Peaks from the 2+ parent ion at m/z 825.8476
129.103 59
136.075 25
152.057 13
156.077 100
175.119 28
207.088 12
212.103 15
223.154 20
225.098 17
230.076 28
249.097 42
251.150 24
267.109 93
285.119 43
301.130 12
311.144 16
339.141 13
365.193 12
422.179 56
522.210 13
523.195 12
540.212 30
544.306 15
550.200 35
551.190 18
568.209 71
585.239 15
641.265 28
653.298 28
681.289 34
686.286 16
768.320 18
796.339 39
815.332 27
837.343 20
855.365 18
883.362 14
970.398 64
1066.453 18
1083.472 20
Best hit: NDGGSHISSPNYHEH [99%]
Modified residues: none
Chemical formula: C68H95N23O26
Matched intensity: 79%
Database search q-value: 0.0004
Source protein: Cell surface glycoprotein 1 (IFM60648_09231, A0ABQ1AZG0)
Peptide ends: one end was not made by the enzyme
Residues the ladder does not order: N1-D2, G3-H6, P10-N11
Peak annotations: [(136.08, "imm Y"), (156.08, "y1"), (207.09, "internal SH-H2O"), (212.10, "internal PN"), (223.15, "internal HI-CO"), (225.10, "internal SH"), (230.08, "b2"), (251.15, "internal HI"), (267.11, "y2-H2O"), (285.12, "y2"), (301.13, "internal YH"), (339.14, "internal GGSH"), (422.18, "y3"), (540.21, "a6"), (550.20, "b6-H2O"), (551.19, "b6-NH3"), (568.21, "b6"), (585.24, "y4"), (641.27, "internal PNYHE"), (653.30, "a7"), (681.29, "b7"), (768.32, "b8"), (796.34, "y6"), (837.34, "b9-H2O"), (855.37, "b9"), (883.36, "y7"), (970.40, "y8"), (1066.45, "b11"), (1083.47, "y9")]

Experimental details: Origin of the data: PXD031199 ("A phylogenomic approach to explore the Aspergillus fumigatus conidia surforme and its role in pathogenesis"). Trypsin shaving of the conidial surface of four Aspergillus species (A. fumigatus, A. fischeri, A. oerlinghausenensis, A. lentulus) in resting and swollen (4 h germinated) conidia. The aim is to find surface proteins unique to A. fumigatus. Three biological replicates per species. Sample conditions: material: conidial surface peptides (trypsin shaving); medium: potato dextrose agar. Peptides were produced with trypsin as the protease. Tandem mass spectra were obtained on Q Exactive HF.